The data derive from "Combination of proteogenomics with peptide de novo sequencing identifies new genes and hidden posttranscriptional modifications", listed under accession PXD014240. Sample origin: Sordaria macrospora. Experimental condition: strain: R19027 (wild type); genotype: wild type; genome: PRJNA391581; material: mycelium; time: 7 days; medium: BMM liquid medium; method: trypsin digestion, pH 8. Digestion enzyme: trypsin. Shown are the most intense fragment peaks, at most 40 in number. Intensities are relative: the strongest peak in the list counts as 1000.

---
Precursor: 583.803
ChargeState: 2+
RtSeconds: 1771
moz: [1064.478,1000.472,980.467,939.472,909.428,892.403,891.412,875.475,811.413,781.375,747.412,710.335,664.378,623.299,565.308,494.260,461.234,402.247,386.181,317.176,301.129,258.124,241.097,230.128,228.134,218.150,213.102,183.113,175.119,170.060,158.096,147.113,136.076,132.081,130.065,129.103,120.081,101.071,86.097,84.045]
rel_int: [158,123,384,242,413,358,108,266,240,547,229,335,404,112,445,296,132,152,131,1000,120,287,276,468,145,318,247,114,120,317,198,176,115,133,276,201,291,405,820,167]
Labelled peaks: 175.119 y1 | 402.247 y3 | 565.308 y4 | 664.378 y5 | 811.413 y6 | 939.472 y7 | 228.134 b2 | 747.412 y6-CH4SO | 875.475 y7-CH4SO | 84.045 imm(Q-NH3) | 86.097 imm(L/I) | 101.071 imm(Q) | 136.076 imm(Y)
ID: INQM[Oxidation]VYNLR
Certainty: 0.99
Modified residues: oxidation on M4; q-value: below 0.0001; Protein match: histidine kinase (SMACR_00616, A0A8S8ZHC5); Taxon: Sordaria macrospora; Stretches of unproven order: I1-N2, N7-L8